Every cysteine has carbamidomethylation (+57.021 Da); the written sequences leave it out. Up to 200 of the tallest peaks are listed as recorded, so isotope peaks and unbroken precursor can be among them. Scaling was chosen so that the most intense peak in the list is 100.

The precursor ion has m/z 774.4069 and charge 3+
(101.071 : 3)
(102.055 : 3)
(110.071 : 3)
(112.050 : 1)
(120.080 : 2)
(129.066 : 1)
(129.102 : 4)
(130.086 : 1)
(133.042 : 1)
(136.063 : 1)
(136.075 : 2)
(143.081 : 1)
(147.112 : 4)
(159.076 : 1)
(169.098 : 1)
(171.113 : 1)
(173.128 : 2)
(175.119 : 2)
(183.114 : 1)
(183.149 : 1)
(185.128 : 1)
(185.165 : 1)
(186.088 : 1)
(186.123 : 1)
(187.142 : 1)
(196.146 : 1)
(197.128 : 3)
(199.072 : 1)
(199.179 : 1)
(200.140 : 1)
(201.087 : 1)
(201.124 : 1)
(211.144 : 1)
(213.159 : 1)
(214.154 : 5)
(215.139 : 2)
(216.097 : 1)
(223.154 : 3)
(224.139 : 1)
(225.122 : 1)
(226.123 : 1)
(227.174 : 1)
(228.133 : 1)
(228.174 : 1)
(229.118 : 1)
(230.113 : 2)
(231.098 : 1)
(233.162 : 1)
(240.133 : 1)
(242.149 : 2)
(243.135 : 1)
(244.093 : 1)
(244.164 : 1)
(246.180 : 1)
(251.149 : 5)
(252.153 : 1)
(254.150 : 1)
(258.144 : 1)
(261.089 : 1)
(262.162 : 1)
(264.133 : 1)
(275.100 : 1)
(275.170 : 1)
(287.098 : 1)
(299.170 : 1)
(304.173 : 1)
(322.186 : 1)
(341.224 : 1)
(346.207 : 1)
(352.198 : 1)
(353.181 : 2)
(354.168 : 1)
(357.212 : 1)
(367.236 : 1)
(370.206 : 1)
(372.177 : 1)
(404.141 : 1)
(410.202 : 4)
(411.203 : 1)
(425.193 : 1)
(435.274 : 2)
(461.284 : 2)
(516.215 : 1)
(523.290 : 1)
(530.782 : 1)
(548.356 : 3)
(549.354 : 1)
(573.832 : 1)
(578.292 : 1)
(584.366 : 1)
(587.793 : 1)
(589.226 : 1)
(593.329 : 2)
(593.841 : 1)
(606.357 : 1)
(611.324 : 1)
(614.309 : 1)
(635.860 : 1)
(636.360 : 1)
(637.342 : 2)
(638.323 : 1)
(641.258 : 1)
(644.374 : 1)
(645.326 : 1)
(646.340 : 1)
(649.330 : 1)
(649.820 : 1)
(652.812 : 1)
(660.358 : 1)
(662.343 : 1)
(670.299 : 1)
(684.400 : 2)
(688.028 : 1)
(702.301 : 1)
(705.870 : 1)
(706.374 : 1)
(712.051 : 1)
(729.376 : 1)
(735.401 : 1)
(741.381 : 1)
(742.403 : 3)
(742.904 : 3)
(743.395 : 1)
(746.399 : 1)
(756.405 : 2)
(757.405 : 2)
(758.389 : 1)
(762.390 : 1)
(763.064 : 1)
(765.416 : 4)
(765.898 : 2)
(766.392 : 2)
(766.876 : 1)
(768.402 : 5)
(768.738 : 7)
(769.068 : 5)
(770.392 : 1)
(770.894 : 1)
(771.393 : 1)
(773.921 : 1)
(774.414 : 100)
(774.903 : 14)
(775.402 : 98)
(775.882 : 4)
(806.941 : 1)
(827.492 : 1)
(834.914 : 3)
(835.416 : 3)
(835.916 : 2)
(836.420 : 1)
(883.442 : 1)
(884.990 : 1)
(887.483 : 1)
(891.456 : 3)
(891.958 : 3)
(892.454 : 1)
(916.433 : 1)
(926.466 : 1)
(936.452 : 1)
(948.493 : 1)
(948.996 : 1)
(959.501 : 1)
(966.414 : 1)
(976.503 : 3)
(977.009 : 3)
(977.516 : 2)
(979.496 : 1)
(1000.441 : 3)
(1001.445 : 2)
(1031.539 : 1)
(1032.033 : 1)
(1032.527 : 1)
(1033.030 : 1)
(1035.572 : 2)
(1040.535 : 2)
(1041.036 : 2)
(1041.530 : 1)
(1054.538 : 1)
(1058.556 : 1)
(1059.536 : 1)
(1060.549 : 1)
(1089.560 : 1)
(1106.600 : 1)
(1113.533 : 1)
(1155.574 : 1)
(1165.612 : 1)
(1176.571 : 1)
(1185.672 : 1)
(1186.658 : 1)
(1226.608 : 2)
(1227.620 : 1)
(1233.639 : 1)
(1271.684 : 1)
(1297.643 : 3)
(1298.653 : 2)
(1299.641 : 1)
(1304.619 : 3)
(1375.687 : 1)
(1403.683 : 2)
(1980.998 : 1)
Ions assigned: 147.112 = y1, 275.170 = y2, 346.207 = y3, 660.358 = y7, 926.466 = y9, 1054.538 = y10, 1155.574 = y11, 578.292 = y11 2+, 1226.608 = y12, 1297.643 = y13, 649.330 = y13 2+, 705.870 = y14 2+, 770.392 = y15 2+, 834.914 = y16 2+, 891.456 = y17 2+, 976.503 = y19 2+, 1040.535 = y20 2+, 242.149 = b2, 370.206 = b3, 129.102 = y1-H2O, 130.086 = y1-NH3, 258.144 = y2-NH3, 1031.539 = y20-H2O 2+, 1032.033 = y20-NH3 2+, 224.139 = b2-H2O, 225.122 = b2-NH3, 352.198 = b3-H2O, 353.181 = b3-NH3, 410.202 = b4-NH3, 523.290 = b5-NH3, 636.360 = b6-NH3, 765.416 = b7-NH3, 758.389 = b14-NH3 2+, 979.496 = b19-H2O 2+, 101.071 = a1, 214.154 = a2, 768.402 = prec-H2O 3+, 216.097 = internal AGS, 299.170 = internal IQG, 354.168 = internal IEE-H2O, 357.212 = internal LAAT, 372.177 = internal IEE, 102.055 = imm. E, 110.071 = imm. H, 411.203 = b4-NH3 isotope, 706.374 = y14 2+ isotope, 768.738 = prec-H2O 3+ isotope, 769.068 = prec-H2O 3+ 2nd isotope, 770.894 = y15 2+ isotope, 771.393 = y15 2+ 2nd isotope, 835.416 = y16 2+ isotope, 835.916 = y16 2+ 2nd isotope, 836.420 = y16 2+ 3rd isotope, 891.958 = y17 2+ isotope, 892.454 = y17 2+ 2nd isotope, 977.009 = y19 2+ isotope, 977.516 = y19 2+ 2nd isotope, 1032.527 = y20-NH3 2+ isotope, 1033.030 = y20-NH3 2+ 2nd isotope, 1041.036 = y20 2+ isotope, 1041.530 = y20 2+ 2nd isotope, 1227.620 = y12 isotope, 1298.653 = y13 isotope
Peptide call: QIQGLIEELAATQHEAGSVAQK
Match confidence: secure
Elemental formula: C99H165N29O35
Precursor error: -1.5 ppm
Share of listed intensity explained: 25%
Observed mass: 2320.199 Da
Residues the ladder does not order: Q1-I2, G4-L5, H14-E15, A16-V19

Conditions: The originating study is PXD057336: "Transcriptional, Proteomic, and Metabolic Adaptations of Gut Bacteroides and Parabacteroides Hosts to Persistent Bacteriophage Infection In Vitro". Digestion protease: trypsin. Data were collected with HCD fragmentation on Orbitrap Exploris 480.